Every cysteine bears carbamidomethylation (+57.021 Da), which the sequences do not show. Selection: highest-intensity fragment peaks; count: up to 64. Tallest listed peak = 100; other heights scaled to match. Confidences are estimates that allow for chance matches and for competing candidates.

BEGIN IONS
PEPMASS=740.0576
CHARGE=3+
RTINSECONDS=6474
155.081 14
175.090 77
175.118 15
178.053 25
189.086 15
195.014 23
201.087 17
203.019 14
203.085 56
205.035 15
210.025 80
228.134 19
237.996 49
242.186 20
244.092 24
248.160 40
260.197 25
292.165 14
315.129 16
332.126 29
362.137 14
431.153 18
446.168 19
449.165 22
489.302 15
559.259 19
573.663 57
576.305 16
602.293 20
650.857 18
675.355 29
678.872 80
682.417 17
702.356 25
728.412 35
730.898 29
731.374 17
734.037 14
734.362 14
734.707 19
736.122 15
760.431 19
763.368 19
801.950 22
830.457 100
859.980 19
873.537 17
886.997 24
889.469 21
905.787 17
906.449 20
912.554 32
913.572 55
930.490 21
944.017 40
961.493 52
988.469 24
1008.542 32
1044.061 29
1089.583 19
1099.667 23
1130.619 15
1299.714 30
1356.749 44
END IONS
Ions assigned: y2 (248.160) | y4 (489.302) | y6 (675.355) | y9 (961.493) | y10 (1089.583) | y12 (1299.714) | y13 (1356.749) | y13^2 (678.872) | y14^2 (728.412) | y15^2 (801.950) | y16^2 (830.457) | y17^2 (886.997) | y18^2 (944.017) | y19^2 (1008.542) | y20^2 (1044.061) | b2 (203.085) | b3 (332.126) | b4 (446.168) | b5 (559.259) | a2 (175.090) | internal-GP (155.081) | internal-AE (201.087) | internal-NL (228.134) | internal-LK (242.186) | internal-EN (244.092) | internal-AEN (315.129)
Potential peptides:
1) MAENLGFVGPLKSQAADQITK [very high, 99%]
Precursor error: +2.1 ppm
Intensity explained: 50%
Source protein: Succinate--CoA ligase [GDP-forming] subunit beta, mitochondrial (SUCLG2, Q96I99)
Organism: Homo sapiens
Observed mass: 2217.151 Da
Order not shown by the fragments: P10-L11, S13-A15, A16-D17, Q18-I19, T20-K21

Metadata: Organisms in this study: Homo sapiens and Mus musculus. Digestion protease: trypsin. What were the spectra measured on? Q Exactive.